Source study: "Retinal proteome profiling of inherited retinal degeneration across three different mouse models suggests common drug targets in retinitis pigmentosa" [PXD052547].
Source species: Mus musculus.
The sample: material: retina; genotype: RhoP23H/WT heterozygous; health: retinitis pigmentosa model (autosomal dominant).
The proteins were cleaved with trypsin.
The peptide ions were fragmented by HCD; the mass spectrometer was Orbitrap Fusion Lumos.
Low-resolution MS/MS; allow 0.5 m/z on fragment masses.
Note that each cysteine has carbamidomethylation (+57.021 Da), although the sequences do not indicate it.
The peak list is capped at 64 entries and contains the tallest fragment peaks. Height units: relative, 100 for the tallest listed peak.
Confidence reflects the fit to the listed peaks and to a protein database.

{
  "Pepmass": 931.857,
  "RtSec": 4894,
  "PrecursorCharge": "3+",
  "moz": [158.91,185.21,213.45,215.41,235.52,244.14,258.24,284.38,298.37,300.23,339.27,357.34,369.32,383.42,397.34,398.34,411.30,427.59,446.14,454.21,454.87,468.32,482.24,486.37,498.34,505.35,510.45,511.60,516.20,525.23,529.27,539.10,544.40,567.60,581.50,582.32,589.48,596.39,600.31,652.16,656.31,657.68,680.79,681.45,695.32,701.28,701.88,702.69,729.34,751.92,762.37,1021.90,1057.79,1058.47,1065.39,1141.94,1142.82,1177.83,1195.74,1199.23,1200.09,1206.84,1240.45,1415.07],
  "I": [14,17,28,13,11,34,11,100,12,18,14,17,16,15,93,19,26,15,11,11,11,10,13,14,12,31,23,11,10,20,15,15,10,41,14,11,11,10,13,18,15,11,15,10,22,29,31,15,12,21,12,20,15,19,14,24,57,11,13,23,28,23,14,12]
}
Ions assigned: 505.35: y(4), 701.88: y(6) +PV, 657.68: y(11) 2+, 1415.07: y(12) +T, 1021.90: y(19) 2+, 213.45: b(2) +VI, 284.38: b(3) +A, 397.34: b(4) +L, 510.45: b(5) +I, 567.60: b(6) +G, 680.79: b(7) +I, 258.24: y(2)-NH3, 185.21: a(2), 398.34: b(4) isotope, 702.69: y(6) isotope
Candidates, best first:
  VIALIGIATAADGLVTQYHALPVETQK at M+1: tentative
  VIALIGIATAADGLVTQ[Deamidated]YHALPVETQK: speculative